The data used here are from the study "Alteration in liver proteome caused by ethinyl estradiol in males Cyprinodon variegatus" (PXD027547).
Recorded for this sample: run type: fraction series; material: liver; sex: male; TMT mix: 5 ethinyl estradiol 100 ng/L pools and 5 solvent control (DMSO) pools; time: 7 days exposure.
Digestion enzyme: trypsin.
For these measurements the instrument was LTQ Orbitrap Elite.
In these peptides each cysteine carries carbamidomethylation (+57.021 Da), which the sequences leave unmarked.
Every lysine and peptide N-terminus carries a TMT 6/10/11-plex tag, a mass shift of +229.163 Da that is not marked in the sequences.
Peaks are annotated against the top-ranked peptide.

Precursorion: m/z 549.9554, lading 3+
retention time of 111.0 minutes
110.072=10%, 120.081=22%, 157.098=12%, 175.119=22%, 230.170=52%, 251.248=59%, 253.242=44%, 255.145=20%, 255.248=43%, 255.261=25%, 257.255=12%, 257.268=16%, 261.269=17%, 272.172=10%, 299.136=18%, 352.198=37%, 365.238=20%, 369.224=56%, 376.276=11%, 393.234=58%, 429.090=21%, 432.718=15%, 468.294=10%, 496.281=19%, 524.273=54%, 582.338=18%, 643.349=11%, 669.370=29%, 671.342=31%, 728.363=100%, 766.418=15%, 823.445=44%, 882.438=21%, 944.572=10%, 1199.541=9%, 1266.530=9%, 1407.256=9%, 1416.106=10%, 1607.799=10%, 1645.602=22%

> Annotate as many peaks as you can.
{"Imm-F": 120.081, "y1": 175.119, "tag ion": 230.170, "y2-NH3": 255.145, "y2": 272.172, "internal PSN": 299.136, "y3-NH3": 352.198, "a1": 365.238, "y3": 369.224, "b1": 393.234, "y4": 468.294, "a2": 496.281, "b2": 524.273, "y5": 582.338, "a3": 643.349, "y6": 669.370, "b3": 671.342, "b4": 728.363, "y7": 766.418, "y8": 823.445, "b6": 882.438}

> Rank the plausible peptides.
1) YMFGPGPSNVPPR: high, 99%

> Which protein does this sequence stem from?
Alanine--glyoxylate aminotransferase (A0A3Q2GMP5), residues 22 to 34 (shared; other genes: 1).

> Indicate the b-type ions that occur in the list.
b1, b2, b3, b4 and b6.

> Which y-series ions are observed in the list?
y1, y2, y3, y4, y5, y6, y7 and y8.

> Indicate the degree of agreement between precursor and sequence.
We calculate m/z 549.9553, so the error is +0.1 ppm.